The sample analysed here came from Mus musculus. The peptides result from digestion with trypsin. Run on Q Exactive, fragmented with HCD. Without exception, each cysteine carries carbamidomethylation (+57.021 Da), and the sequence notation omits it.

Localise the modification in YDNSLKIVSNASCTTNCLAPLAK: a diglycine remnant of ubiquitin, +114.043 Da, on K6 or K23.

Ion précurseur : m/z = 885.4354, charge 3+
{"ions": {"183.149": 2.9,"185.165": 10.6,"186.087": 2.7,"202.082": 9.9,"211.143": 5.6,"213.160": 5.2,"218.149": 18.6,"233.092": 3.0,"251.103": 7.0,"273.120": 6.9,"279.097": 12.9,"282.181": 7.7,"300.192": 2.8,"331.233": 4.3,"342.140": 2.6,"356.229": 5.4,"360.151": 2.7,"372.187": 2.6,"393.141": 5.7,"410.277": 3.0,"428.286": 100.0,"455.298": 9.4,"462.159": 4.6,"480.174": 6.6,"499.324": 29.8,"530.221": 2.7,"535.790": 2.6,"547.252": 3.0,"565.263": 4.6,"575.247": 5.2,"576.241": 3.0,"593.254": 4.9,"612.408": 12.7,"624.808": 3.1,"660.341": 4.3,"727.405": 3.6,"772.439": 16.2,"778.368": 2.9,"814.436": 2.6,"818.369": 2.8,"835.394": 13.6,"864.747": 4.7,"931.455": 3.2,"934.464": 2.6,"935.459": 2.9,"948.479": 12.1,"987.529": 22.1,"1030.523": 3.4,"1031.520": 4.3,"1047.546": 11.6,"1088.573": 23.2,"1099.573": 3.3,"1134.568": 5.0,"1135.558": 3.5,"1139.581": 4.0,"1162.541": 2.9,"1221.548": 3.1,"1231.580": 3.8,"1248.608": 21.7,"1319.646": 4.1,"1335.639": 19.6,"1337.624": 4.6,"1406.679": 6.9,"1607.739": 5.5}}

The location is K6: YDNSLK[GG]IVSNASCTTNCLAPLAK. ion(s): y4 at 428.286, y5 at 499.324 and y10 at 1088.573 | fits: K6 | does not fit: K23.

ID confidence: high
Ion assignments: 428.286 [y4]; 499.324 [y5]; 1088.573 [y10]; 987.529 [y9]; 1248.608 [b10]; 1335.639 [y12]; 218.149 [y2]; 772.439 [y7]; 835.394 [b6]; 279.097 [b2]; 612.408 [y6]; 948.479 [b7]; 1047.546 [b8]; 185.165 [int. IV-CO]; 202.082 [int. NS]; 455.298 [int. K[GG]IV]; 282.181 [int. LAP]; 251.103 [a2]; 1406.679 [b12]; 273.120 [int. SNA]; 480.174 [b4]; 393.141 [b3]; 211.143 [int. PL]; 1607.739 [y15]; 356.229 [int. LK[GG]]; 213.160 [int. IV]; 575.247 [b5-H2O]; 1134.568 [b9]; 593.254 [b5]; 462.159 [b4-H2O]; 565.263 [a5]; 660.341 [b11++]; 331.233 [y3]; 1031.520 [y18++]; 1319.646 [b11]; 1231.580 [b10-NH3]; 1030.523 [b8-NH3]; 931.455 [b7-NH3]; 624.808 [b10++]; 410.277 [y4-H2O]; 1162.541 [b20++]; 183.149 [int. PL-CO]; 300.192 [int. IVS]; 818.369 [b6-NH3]; 360.151 [int. SNAS]; 186.087 [int. NA]; 372.187 [int. VSNA]; 535.790 [y10-H2O++]